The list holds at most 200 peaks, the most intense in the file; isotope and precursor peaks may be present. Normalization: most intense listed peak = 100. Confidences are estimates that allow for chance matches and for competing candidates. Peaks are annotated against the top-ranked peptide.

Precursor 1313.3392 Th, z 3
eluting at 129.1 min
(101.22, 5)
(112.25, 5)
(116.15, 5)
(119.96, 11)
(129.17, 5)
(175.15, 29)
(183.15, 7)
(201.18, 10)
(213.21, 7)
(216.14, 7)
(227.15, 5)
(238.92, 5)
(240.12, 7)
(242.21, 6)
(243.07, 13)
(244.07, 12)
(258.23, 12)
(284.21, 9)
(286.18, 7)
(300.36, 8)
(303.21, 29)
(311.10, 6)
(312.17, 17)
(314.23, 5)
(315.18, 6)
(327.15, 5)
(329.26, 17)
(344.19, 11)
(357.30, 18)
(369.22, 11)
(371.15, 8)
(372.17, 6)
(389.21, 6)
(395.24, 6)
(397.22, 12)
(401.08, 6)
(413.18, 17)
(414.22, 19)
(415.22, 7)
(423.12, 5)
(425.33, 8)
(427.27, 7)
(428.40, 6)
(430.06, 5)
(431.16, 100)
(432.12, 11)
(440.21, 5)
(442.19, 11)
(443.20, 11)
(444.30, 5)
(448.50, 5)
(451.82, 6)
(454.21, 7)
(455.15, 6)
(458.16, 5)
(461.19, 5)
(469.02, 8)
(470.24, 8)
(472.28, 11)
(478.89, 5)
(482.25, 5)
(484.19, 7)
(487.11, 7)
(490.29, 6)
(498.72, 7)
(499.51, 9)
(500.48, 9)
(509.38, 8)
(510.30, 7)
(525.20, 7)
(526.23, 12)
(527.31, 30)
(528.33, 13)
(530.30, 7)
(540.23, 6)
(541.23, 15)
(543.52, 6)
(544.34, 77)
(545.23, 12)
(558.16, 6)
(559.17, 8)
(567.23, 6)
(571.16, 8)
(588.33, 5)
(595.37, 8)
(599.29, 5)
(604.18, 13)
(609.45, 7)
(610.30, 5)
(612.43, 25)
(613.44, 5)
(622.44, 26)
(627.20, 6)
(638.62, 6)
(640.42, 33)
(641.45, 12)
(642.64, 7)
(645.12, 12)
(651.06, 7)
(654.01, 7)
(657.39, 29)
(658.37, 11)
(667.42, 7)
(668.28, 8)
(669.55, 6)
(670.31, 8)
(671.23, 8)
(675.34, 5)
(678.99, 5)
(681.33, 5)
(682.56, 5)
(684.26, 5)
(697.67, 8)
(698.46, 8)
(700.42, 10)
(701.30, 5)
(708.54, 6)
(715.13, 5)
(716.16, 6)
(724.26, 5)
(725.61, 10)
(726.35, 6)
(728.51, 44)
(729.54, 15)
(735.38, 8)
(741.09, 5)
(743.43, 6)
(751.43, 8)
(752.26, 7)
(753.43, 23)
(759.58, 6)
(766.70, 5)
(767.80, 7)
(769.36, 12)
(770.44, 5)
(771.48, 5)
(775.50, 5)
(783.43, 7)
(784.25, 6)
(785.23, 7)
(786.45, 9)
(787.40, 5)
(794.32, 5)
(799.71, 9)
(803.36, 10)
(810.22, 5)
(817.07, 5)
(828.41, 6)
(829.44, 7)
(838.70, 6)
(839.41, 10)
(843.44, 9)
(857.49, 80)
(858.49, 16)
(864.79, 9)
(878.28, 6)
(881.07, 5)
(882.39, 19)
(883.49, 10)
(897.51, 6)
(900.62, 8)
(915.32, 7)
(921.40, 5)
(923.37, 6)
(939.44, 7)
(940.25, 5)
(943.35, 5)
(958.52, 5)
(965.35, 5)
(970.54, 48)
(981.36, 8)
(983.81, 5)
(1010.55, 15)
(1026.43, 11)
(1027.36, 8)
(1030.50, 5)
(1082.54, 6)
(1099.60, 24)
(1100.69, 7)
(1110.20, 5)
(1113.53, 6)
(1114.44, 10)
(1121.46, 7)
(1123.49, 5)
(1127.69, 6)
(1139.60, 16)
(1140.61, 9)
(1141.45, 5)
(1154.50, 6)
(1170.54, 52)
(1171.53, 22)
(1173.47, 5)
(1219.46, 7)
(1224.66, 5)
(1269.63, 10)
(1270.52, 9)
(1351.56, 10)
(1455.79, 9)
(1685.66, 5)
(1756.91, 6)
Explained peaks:
ion	m/z
F immonium	119.96
y1	175.15
b2-18	183.15
b2	201.18
b3-18	240.12
b3	258.23
y2-17	286.18
y2	303.21
y5^2 or a4	329.26
b4	357.30
y3-18	413.18
y3-17	414.22
y3-17 iso1	415.22
y3	431.16
y3 iso1	432.12
b5	470.24
y4-18	526.23
b6	527.31
b6 iso1	528.33
y4	544.34
y4 iso1	545.23
a7	612.43
b7-18	622.44
b7	640.42
b7 iso1	641.45
y5	657.39
y5 iso1	658.37
y6	728.51
y6 iso1	729.54
b8-18	735.38
b8	753.43
y15^2	843.44
y7	857.49
y7 iso1	858.49
b9	882.39
b9 iso1	883.49
y8	970.54
b10	1010.55
y9	1099.60
y9 iso1	1100.69
y21^2	1114.44
b11	1139.60
b11 iso1	1140.61
y10	1170.54
y10 iso1	1171.53
y11	1269.63
y11 iso1	1270.52
y25^2 or b13	1351.56
y13	1455.79
y16	1756.91
Peptide call: ISGVLGLLEQEPDVFLQSGAQADDGEVAEIEALIQQR - firm
Mods: none
Molecular formula: C171H277N45O61
Monoisotopic mass: 3936.9957 Da
Share of listed intensity explained: 51%
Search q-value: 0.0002
Measured neutral mass: 3936.996 Da

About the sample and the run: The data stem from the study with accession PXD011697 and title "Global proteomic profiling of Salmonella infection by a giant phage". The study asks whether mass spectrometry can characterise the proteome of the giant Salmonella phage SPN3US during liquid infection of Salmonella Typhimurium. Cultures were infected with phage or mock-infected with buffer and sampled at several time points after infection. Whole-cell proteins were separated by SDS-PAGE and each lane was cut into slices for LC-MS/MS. Sample conditions: organism: Salmonella enterica serovar Typhimurium; material: cells; medium: M9CA medium with glucose. Proteolysis was carried out with trypsin. Spectrometer: Orbitrap Fusion Lumos. Fragment m/z values are accurate only to about 0.5.